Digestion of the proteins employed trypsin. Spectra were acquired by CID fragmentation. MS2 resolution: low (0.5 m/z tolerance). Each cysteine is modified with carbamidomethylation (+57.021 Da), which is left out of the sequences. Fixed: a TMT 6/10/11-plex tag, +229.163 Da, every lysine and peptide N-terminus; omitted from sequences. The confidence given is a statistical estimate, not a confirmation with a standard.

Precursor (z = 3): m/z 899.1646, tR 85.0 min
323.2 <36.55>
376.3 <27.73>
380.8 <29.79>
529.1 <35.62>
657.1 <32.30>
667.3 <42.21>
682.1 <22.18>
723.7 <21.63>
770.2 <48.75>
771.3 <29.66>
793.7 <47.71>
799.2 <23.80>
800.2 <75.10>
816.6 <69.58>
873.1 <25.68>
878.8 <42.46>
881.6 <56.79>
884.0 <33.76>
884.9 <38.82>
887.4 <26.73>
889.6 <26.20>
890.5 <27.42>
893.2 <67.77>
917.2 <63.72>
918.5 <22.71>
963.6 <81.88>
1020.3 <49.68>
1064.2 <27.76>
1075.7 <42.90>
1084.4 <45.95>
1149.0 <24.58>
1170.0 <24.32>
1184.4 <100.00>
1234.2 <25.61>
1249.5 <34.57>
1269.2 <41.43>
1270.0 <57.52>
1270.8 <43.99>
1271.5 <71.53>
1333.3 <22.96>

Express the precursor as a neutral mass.
2694.472 Da, i.e. (m/z − 1.00728) × 3.

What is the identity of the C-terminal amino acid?
K, that is, lysine.

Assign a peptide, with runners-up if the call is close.
VAEQLFFGQITTGAQDDLRK
Estimated confidence: secure, 99%

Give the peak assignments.
323.2 y3²⁺ | 380.8 y4²⁺ | 529.1 b3 | 657.1 b4 | 667.3 y10²⁺ | 682.1 b10²⁺ | 723.7 y11²⁺ | 770.2 b5 | 771.3 b5 M+1 | 816.6 y13²⁺ | 890.5 y14²⁺ | 893.2 precursor-H2O³⁺ | 917.2 b6 | 963.6 y15²⁺ | 1020.3 y16²⁺ | 1084.4 y17²⁺ | 1149.0 y18²⁺ | 1184.4 y19²⁺ | 1249.5 b9

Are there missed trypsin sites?
Missed after R19; count 1.